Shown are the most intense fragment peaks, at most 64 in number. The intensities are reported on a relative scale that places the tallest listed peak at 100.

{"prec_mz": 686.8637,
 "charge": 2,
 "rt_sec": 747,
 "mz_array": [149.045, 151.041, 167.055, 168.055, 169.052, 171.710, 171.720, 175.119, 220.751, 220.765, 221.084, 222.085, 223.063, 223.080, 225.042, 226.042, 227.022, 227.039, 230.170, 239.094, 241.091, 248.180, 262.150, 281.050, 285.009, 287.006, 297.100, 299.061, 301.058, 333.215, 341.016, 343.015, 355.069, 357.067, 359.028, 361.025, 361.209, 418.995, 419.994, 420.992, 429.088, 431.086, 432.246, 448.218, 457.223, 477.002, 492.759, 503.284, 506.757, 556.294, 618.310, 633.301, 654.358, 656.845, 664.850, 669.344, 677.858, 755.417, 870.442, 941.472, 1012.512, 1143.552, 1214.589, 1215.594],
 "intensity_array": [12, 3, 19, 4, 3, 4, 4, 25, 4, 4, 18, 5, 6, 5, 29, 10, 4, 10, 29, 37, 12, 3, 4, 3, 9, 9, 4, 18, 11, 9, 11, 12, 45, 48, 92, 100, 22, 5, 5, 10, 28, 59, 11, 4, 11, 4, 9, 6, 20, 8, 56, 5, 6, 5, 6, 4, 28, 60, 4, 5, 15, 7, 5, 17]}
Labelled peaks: 755.417 [y7], 618.310 [b4], 230.170 [whole tag], 677.858 [precursor-H2O++], 175.119 [y1], 361.209 [b1], 506.757 [b8++], 1012.512 [b8], 457.223 [b7++], 432.246 [b2], 333.215 [a1], 556.294 [b9++], 503.284 [b3], 941.472 [y9], 448.218 [b7-H2O++], 870.442 [y8], 262.150 [y2]
Best match: (+229.16)-MAADHTGVVSR
P(correct): 0.99
Modifications: a TMT 6/10/11-plex tag on the N-terminus
Formula: C54[13C]4H98N17[15N]O18S
Monoisotopic mass: 1371.7132 Da
Precursor mass error: -0.2 ppm
Matched intensity: 30%
Bonds covered: 8 of 10
Species: Oceanidesulfovibrio marinus
Precursor neutral mass: 1371.713 Da
Order not shown by the fragments: H5-G7

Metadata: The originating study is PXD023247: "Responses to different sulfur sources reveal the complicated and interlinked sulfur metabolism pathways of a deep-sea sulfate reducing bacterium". Species: Oceanidesulfovibrio marinus. Experimental condition: run type: fraction series; strain: CS1; material: cells. Enzymatic digestion was performed using trypsin. The instrument was Q Exactive Plus, and the fragmentation method was HCD.